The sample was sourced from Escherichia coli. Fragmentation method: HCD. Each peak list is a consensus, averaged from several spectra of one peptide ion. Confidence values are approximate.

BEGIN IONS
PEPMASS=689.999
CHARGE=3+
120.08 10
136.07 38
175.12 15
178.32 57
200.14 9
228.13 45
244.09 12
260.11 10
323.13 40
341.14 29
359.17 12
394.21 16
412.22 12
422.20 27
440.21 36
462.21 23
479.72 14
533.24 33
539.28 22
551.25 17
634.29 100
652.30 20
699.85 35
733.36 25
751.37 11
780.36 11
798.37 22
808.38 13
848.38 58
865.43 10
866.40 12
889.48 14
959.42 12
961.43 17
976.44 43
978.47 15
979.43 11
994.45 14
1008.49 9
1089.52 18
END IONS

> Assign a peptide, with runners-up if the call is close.
E[Glu->pyro-Glu]GATVVQMYLQDVTASMSR
Confidence in the match: 0.99
Other contenders: n/a

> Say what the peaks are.
| m/z | ion |
|---|---|
| 136.07 | immonium Y |
| 175.12 | y1 |
| 200.14 | int VQ-CO |
| 228.13 | int VQ |
| 244.09 | int QD |
| 260.11 | int QM |
| 323.13 | b4-H2O |
| 341.14 | b4 |
| 359.17 | int VQM |
| 412.22 | a5 |
| 422.20 | b5-H2O |
| 440.21 | b5 |
| 462.21 | y4-H2O |
| 533.24 | y5-H2O |
| 539.28 | b6 |
| 551.25 | y5 |
| 634.29 | y6-H2O |
| 652.30 | y6 |
| 733.36 | y7-H2O |
| 751.37 | y7 |
| 780.36 | b8-H2O |
| 798.37 | b8 |
| 848.38 | y8-H2O |
| 866.40 | y8 |
| 961.43 | b9 |
| 976.44 | y9-H2O |
| 994.45 | y9 |
| 1089.52 | y10-H2O |